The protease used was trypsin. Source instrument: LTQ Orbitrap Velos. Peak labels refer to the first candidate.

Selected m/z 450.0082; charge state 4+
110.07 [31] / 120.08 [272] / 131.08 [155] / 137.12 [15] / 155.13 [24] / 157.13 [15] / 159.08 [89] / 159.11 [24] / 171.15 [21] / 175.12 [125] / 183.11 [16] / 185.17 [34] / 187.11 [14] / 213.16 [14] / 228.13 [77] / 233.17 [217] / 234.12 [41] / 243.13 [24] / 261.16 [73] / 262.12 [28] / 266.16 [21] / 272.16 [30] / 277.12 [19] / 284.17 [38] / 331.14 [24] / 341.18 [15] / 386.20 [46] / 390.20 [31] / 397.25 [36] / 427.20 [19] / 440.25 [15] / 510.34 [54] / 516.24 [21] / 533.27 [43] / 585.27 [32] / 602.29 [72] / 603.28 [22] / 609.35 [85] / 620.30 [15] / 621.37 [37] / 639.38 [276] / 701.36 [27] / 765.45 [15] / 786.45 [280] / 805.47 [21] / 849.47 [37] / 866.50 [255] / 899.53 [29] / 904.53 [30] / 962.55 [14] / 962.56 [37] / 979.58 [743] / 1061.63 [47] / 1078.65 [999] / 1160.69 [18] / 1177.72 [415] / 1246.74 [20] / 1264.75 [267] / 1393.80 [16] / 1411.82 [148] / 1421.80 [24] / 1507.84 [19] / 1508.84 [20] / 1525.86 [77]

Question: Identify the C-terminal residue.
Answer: Arginine [R].

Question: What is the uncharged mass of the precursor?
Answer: That works out to 1796.004 Da: (m/z − 1.00728) × 4.

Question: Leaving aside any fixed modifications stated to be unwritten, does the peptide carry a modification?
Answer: No.

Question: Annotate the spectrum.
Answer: 175.12 [y1], 609.35 [y5], 765.45 [y6], 866.50 [y7], 979.58 [y8], 1078.65 [y9], 1177.72 [y10], 1264.75 [y11], 1411.82 [y12], 1525.86 [y13], 159.08 [b2], 272.16 [b3], 386.20 [b4], 533.27 [b5], 620.30 [b6], 849.47 [y7-NH3], 962.55 [y8-NH3], 1061.63 [y9-NH3], 1160.69 [y10-NH3], 1246.74 [y11-H2O], 1393.80 [y12-H2O], 1507.84 [y13-H2O], 1508.84 [y13-NH3], 516.24 [b5-NH3], 602.29 [b6-H2O], 603.28 [b6-NH3], 701.36 [b7-H2O], 131.08 [a2], 159.11 [internal SV-CO], 185.17 [internal VL-CO], 187.11 [internal SV], 213.16 [internal VL], 228.13 [internal LN], 234.12 [internal NF-CO], 262.12 [internal NF], 110.07 [imm. H], 120.08 [imm. F]

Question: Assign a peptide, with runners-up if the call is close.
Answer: SALNFSVVLTRPSLHR (firm, 99%)

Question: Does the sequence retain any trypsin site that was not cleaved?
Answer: Count: 0.

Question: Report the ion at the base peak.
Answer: It is y9 at m/z 1078.65: the last 9 residues (VLTRPSLHR), charge 1+.

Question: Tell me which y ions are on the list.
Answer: y1, y5, y6, y7, y8, y9, y10, y11, y12 and y13.